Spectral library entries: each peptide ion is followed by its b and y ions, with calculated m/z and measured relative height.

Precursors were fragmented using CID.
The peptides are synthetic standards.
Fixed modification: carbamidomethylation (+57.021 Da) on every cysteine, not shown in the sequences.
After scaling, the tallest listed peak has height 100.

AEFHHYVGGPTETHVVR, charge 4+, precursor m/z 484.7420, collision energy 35
170.776;1 (y4(3+))
175.119;2 (y1)
187.132;1 (y3(2+))
201.087;6 (b2)
243.111;1 (b4(2+))
247.473;1 (y6(3+))
255.661;6 (y4(2+))
274.187;4 (y2)
281.156;1 (y7(3+))
295.473;1 (b7(3+))
306.185;15 (y5(2+))
311.640;1 (b5(2+))
313.507;4 (y8(3+))
314.480;1 (b8(3+))
332.514;1 (y9(3+))
333.487;1 (b9(3+))
348.155;1 (b3)
351.521;1 (y10(3+))
365.838;1 (b10(3+))
370.706;1 (y6(2+))
373.256;11 (y3)
384.544;3 (y11(3+))
393.172;14 (b6(2+))
399.521;1 (b11(3+))
421.230;2 (y7(2+))
438.898;3 (y12(3+))
442.535;20 (b12(3+))
442.706;20 (b7(2+))
469.756;10 (y8(2+))
471.217;4 (b8(2+))
476.218;12 (b13(3+))
484.585;1 (y13(3+))
498.267;5 (y9(2+))
499.728;4 (b9(2+))
510.315;7 (y4)
521.904;5 (b14(3+))
526.778;52 (y10(2+))
548.254;1 (b10(2+))
576.312;18 (y11(2+))
579.294;100 (y15(3+))
587.950;3 (b16(3+))
598.778;2 (b11(2+))
611.362;7 (y5)
622.273;18 (b5)
622.308;18 (y16(3+))
657.844;9 (y12(2+))
663.299;14 (b12(2+))
713.823;3 (b13(2+))
726.373;19 (y13(2+))
740.405;3 (y6)
782.352;1 (b14(2+))
785.337;5 (b6)
831.887;1 (b15(2+))
841.453;2 (y7)
868.437;1 (y15(2+))
881.421;1 (b16(2+))
884.405;2 (b7)
932.958;1 (y16(2+))
938.505;1 (y8)
941.426;1 (b8)
995.527;1 (y9)
998.448;1 (b9)
1052.548;1 (y10)
1151.617;1 (y11)
1196.548;1 (b11)
1314.680;1 (y12)

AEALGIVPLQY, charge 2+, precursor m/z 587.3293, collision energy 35
182.081;1 (y1)
201.087;1 (b2)
272.124;1 (b3)
310.140;1 (y2)
385.208;1 (b4)
423.224;1 (y3)
442.230;1 (b5)
520.277;27 (y4)
555.314;85 (b6)
619.345;100 (y5)
654.382;26 (b7)
732.429;1 (y6)
751.435;1 (b8)
789.451;1 (y7)
864.519;1 (b9)
902.535;1 (y8)
973.572;1 (y9)
992.578;3 (b10)

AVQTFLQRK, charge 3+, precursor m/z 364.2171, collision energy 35
147.113;1 (y1)
171.113;10 (b2)
216.140;1 (y3(2+))
272.682;1 (y4(2+))
299.171;1 (b3)
303.214;1 (y2)
346.216;1 (y5(2+))
396.740;5 (y6(2+))
400.219;1 (b4)
431.272;1 (y3)
460.769;100 (y7(2+))
472.769;1 (b8(2+))
510.303;2 (y8(2+))
544.357;1 (y4)
547.287;1 (b5)
660.372;1 (b6)
691.425;1 (y5)
788.430;1 (b7)
792.473;1 (y6)

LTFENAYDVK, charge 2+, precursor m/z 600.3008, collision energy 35
215.139;16 (b2)
246.181;15 (y2)
361.208;14 (y3)
362.207;3 (b3)
491.250;10 (b4)
493.235;59 (y8(2+))
524.271;20 (y4)
543.759;10 (y9(2+))
595.309;3 (y5)
605.293;1 (b5)
676.330;6 (b6)
709.352;31 (y6)
838.394;27 (y7)
839.393;13 (b7)
954.420;21 (b8)
985.463;100 (y8)
1053.489;8 (b9)
1086.510;9 (y9)

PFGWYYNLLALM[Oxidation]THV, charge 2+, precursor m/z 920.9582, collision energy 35
302.150;14 (b3)
356.193;8 (y3)
457.262;2 (y8(2+))
488.229;26 (b4)
503.228;29 (y4)
514.284;5 (y9(2+))
616.312;54 (y5)
651.293;54 (b5)
677.347;2 (y11(2+))
687.349;100 (y6)
770.387;9 (y12(2+))
798.898;6 (y13(2+))
800.433;82 (y7)
814.356;46 (b6)
862.419;54 (b14(2+))
872.432;10 (y14(2+))
913.518;4 (y8)
928.399;8 (b7)
1027.560;60 (y9)
1041.483;31 (b8)
1154.567;34 (b9)
1190.624;91 (y10)
1225.604;29 (b10)
1338.688;21 (b11)
1353.687;74 (y11)
1485.724;6 (b12)
1539.766;9 (y12)
1586.771;5 (b13)
1596.788;30 (y13)
1743.856;2 (y14)